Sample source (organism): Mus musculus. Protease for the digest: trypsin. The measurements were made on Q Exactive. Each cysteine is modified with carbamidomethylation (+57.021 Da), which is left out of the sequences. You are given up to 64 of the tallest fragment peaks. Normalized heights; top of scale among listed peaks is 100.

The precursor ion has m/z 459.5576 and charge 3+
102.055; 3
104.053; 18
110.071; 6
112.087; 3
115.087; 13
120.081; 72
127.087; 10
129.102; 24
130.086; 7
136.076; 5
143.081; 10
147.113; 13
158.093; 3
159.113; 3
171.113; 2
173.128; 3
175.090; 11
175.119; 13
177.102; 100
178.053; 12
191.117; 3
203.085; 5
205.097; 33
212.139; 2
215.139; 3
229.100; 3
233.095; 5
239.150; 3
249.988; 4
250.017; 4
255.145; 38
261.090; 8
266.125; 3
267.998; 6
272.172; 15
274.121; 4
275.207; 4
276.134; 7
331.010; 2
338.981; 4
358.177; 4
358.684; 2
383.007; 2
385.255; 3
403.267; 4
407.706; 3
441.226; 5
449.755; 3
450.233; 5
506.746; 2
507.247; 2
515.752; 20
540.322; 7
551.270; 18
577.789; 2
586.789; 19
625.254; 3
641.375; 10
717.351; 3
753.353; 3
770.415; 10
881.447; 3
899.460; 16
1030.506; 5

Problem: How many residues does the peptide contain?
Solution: Peptide length = 12 residues.

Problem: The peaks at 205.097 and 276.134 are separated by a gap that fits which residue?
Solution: Here the gap is 71.037, a match for alanine (A) with its residue mass of 71.037.

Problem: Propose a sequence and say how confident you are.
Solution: GFAAMEETHQKK
P(correct): 0.99
Also possible: n/a

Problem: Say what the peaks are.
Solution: [(147.113, "y1"), (275.207, "y2"), (403.267, "y3"), (540.322, "y4"), (641.375, "y5"), (770.415, "y6"), (899.460, "y7"), (450.233, "y7^2"), (1030.506, "y8"), (515.752, "y8^2"), (551.270, "y9^2"), (586.789, "y10^2"), (205.097, "b2"), (276.134, "b3"), (129.102, "y1-H2O"), (130.086, "y1-NH3"), (385.255, "y3-H2O"), (881.447, "y7-H2O"), (441.226, "y7-H2O^2"), (506.746, "y8-H2O^2"), (577.789, "y10-H2O^2"), (177.102, "a2"), (115.087, "internal AA-CO"), (143.081, "internal AA"), (175.090, "internal AM-CO"), (203.085, "internal AM"), (233.095, "internal ME-CO"), (261.090, "internal ME"), (266.125, "internal HQ"), (274.121, "internal AAM"), (102.055, "Imm-E"), (104.053, "Imm-M"), (110.071, "Imm-H"), (120.081, "Imm-F"), (507.247, "y8-H2O^2 13C")]

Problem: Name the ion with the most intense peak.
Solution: The ion a2 gives the peak at m/z 177.102; it corresponds to the first 2 residues (GF), charge 1+, minus CO.